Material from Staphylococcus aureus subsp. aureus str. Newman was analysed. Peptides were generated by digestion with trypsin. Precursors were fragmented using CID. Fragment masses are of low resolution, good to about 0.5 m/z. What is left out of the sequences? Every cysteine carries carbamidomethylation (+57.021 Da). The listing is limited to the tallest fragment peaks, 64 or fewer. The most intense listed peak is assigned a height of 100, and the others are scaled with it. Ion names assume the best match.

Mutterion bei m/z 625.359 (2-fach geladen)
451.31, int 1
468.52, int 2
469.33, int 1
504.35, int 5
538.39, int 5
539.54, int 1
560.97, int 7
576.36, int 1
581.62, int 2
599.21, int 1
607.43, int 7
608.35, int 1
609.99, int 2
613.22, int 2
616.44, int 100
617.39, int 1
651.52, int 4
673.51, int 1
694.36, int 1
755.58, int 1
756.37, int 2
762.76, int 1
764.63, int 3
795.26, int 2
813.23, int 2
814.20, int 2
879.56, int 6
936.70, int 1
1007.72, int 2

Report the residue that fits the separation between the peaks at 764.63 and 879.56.
The residue matching the gap of 114.93 is aspartate (D), residue mass 115.03.

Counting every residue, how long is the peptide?
10 residues.

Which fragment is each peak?
538.39: y4, 651.52: y5 +L, 764.63: y6 +L, 879.56: y7 +D, 504.35: y8^2 +K, 560.97: y9^2 +I, 616.44: prec-18^2, 539.54: y4 13C

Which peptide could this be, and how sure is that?
EIKDLLSYLR
Est. probability: 99%
Runners-up: n/a